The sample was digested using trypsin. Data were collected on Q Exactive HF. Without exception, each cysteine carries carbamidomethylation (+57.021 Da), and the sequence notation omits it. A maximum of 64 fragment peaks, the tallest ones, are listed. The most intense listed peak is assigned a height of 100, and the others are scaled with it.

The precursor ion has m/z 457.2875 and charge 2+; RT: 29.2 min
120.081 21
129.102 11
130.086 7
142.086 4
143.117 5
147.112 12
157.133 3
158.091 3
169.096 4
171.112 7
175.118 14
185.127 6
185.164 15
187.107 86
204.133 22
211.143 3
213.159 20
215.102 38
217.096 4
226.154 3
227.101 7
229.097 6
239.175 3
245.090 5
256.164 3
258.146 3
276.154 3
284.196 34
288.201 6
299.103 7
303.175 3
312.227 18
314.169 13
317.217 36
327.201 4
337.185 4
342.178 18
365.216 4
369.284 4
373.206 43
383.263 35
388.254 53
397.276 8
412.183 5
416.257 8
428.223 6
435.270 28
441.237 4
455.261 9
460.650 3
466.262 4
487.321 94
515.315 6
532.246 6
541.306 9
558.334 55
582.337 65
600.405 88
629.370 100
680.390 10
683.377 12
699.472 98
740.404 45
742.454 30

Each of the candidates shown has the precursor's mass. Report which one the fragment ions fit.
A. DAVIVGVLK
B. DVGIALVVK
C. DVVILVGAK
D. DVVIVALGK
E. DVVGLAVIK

DVVIVALGK, choice D. b and y ions matched to peaks: 1 for A, 3 for B, 6 for C, 9 for D and 5 for E.

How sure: 0.99
Fragment annotation:
* 129.10 = y_1-H2O
* 130.09 = y_1-NH3
* 143.12 = internal-VA-CO
* 147.11 = y_1
* 157.13 = internal-AL-CO
* 171.11 = internal-VA
* 185.13 = internal-AL
* 185.16 = internal-VI-CO
* 187.11 = a_2
* 204.13 = y_2
* 213.16 = internal-VI
* 215.10 = b_2
* 284.20 = internal-IVA
* 312.23 = internal-VVI
* 314.17 = b_3
* 317.22 = y_3
* 383.26 = internal-VIVA
* 388.25 = y_4
* 397.28 = internal-IVAL
* 487.32 = y_5
* 600.41 = y_6
* 699.47 = y_7